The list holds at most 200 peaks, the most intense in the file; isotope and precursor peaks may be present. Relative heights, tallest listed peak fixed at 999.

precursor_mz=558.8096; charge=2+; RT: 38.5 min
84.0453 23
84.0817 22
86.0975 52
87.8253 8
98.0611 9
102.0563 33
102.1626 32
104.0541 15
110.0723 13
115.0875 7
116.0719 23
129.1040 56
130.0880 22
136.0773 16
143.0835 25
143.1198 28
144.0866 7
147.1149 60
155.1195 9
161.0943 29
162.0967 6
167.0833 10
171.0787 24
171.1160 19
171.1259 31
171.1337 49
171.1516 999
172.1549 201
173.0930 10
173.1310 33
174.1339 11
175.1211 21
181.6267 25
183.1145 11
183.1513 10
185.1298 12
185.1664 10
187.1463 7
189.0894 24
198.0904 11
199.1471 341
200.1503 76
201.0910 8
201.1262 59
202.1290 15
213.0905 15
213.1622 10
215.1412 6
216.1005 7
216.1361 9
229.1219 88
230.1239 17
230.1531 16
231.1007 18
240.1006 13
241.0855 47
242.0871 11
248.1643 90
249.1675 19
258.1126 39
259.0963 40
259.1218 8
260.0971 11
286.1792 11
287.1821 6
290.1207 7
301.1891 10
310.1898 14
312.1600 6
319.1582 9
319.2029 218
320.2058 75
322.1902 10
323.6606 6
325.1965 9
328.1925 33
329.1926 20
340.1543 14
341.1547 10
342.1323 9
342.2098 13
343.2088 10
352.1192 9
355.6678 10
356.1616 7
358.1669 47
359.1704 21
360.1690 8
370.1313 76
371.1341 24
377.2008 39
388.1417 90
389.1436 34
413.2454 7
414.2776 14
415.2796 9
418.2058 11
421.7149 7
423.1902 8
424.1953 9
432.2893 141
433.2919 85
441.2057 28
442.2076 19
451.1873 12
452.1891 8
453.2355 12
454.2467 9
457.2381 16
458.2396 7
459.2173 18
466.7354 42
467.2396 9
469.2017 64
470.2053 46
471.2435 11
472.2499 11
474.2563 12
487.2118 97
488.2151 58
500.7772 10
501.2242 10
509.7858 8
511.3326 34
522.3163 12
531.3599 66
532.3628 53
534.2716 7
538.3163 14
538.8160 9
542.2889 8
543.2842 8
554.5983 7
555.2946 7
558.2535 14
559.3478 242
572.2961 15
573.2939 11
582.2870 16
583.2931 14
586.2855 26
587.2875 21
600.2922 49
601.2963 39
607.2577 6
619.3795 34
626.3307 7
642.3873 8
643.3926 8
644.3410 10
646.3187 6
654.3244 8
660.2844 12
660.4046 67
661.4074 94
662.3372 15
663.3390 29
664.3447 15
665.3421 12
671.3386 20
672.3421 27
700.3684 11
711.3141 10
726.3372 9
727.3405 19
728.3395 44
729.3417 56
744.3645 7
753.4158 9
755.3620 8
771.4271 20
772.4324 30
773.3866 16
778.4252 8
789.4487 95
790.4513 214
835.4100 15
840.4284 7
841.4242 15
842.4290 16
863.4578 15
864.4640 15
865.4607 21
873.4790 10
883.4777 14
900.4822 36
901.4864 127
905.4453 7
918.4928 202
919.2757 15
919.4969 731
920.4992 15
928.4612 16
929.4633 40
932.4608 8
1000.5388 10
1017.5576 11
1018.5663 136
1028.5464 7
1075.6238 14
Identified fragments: 84.0453 imm. E-H2O; 84.0817 imm. K-NH3; 86.0975 imm. L/I; 102.0563 imm. E; 129.1040 y1-H2O; 130.0880 y1-NH3; 147.1149 y1; 171.1516 a2; 172.1549 a2 M+1; 173.0930 int(AT); 185.1298 int(IA); 185.1664 int(VI-CO); 199.1471 b2; 200.1503 b2 M+1; 201.1262 int(VE-CO); 202.1290 int(VE-CO) M+1; 213.1622 int(VI); 229.1219 int(VE); 230.1239 int(VE) M+1; 230.1531 y2-H2O; 231.1007 int(EE-CO); 241.0855 int(EE-H2O); 242.0871 int(EE-H2O) M+1; 248.1643 y2; 249.1675 y2 M+1; 259.0963 int(EE); 260.0971 int(EE) M+1; 286.1792 int(IAT); 301.1891 y3-H2O; 319.2029 y3; 320.2058 y3 M+1; 322.1902 y6-NH3 2+; 328.1925 b3; 340.1543 int(VEE-H2O); 342.2098 int(EVI); 358.1669 int(VEE); 359.1704 int(VEE) M+1; 370.1313 int(EEE-H2O); 371.1341 int(EEE-H2O) M+1; 388.1417 int(EEE); 389.1436 int(EEE) M+1; 413.2454 int(EVIA); 414.2776 y4-H2O; 432.2893 y4; 433.2919 y4 M+1; 457.2381 b4; 458.2396 b4 M+1; 487.2118 int(VEEE); 488.2151 int(VEEE) M+1; 500.7772 y9-NH3 2+; 531.3599 y5; 586.2855 b5; 642.3873 y6-H2O; 660.4046 y6; 789.4487 y7; 900.4822 y8-H2O; 918.4928 y8; 1000.5388 y9-NH3; 1017.5576 y9
Leading candidate: VVEEEVIATK (prob. 0.99)
Molecular formula: C49H85N11O18; Matched intensity: 52%; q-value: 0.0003; Residues the ladder does not order: none

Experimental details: Organism of origin: Arabidopsis thaliana. Sample conditions: genotype: DCS2 overexpression (YFP tag); treatment: immunoprecipitation bait DCS2 (YFP tag). The protein sample was treated with trypsin for digestion. MS2 spectra: HCD, acquired on Orbitrap Fusion.